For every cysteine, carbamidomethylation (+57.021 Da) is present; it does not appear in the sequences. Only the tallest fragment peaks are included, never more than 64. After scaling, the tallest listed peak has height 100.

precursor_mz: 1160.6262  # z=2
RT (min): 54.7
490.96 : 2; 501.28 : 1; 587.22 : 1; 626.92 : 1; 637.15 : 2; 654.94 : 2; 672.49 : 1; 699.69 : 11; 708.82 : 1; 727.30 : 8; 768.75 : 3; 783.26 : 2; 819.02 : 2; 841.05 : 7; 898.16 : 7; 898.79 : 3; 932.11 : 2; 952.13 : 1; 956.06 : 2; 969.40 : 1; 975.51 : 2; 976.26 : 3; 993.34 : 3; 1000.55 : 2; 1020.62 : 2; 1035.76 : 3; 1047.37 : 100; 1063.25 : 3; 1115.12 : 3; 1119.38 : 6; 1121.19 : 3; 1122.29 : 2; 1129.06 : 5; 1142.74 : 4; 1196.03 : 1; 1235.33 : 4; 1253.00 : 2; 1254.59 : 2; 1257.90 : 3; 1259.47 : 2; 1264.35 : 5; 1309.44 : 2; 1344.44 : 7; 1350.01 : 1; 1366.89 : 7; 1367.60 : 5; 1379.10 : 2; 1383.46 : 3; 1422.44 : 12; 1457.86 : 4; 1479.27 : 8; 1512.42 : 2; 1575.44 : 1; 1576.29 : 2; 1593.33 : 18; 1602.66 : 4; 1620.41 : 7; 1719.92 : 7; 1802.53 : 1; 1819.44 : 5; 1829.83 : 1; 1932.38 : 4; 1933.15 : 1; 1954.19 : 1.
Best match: LLPGGYVYLSDMLGNPEILQK
Estimated probability: 99%
Next best: none
Mods: none
Monoisotopic mass: 2319.2185 Da
Cleavages seen: 9 of 20
From protein: Purine operon repressor PurR (C8U37_10353, A0A2T5IPD0)
Organism: Trichococcus patagoniensis
Stretches of unproven order: P3-V7, Y8-L9, D11-M12, P16-E17, I18-K21
Fragment annotation: 727.30 y6, 841.05 y7, 898.16 y8, 1344.44 y12, 1620.41 y14, 1047.37 y19++, 976.26 b9, 1063.25 b10, 1309.44 b12, 1422.44 b13, 1479.27 b14, 1593.33 b15, 1819.44 b17, 993.34 y9-H2O, 1602.66 y14-H2O

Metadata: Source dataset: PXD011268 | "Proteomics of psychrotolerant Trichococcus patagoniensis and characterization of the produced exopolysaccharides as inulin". Sample source (organism): Trichococcus patagoniensis. Sample details: strain: DSM 18806T; material: cells; treatment: growth at 30 °C; extract: French press lysate, in-gel tryptic digest; fraction: gel slice c. The protease here was trypsin. How were the spectra acquired? On LTQ Orbitrap, using CID. Low-resolution MS/MS; allow 0.5 m/z on fragment masses.